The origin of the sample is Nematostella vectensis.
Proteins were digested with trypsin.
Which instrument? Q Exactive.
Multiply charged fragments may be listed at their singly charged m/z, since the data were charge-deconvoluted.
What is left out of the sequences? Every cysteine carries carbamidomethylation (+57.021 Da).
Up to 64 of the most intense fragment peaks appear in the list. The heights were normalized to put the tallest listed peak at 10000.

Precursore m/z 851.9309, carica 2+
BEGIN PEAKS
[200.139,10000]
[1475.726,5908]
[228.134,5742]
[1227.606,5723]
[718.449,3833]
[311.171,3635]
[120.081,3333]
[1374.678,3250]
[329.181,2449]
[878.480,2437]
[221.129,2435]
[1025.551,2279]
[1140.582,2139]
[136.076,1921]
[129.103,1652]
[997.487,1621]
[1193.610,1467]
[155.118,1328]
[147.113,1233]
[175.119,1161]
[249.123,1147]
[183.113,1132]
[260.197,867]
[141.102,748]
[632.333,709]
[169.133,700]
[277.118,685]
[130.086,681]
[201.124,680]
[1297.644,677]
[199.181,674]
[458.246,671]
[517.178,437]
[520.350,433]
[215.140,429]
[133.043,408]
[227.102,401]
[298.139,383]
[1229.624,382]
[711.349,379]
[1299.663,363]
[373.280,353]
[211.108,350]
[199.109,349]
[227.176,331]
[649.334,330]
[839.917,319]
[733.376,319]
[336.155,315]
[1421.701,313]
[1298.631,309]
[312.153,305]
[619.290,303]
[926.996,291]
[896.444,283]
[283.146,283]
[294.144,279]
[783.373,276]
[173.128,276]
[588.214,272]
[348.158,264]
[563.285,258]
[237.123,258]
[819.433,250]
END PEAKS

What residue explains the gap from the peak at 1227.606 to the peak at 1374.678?
Subtraction gives 147.072, which matches the residue mass of phenylalanine (F) (147.068).

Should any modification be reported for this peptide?
No, none to report.

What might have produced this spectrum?
NITFSDFCPTFLLK - firm

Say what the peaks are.
imm. F: 120.081
y1-H2O: 129.103
y1-NH3: 130.086
imm. C(cam): 133.043
y1: 147.113
int(PT): 199.109
int(LL-CO): 199.181
a2: 200.139
b2-NH3: 211.108
int(IT): 215.140
int(TF-CO): 221.129
int(LL): 227.176
b2: 228.134
int(TF): 249.123
y2: 260.197
b3-H2O: 311.171
b3-NH3: 312.153
b3: 329.181
int(TFS): 336.155
y3: 373.280
y4: 520.350
b5: 563.285
y6: 718.449
y7: 878.480
y8: 1025.551
y9: 1140.582
y10: 1227.606
y11: 1374.678
y12: 1475.726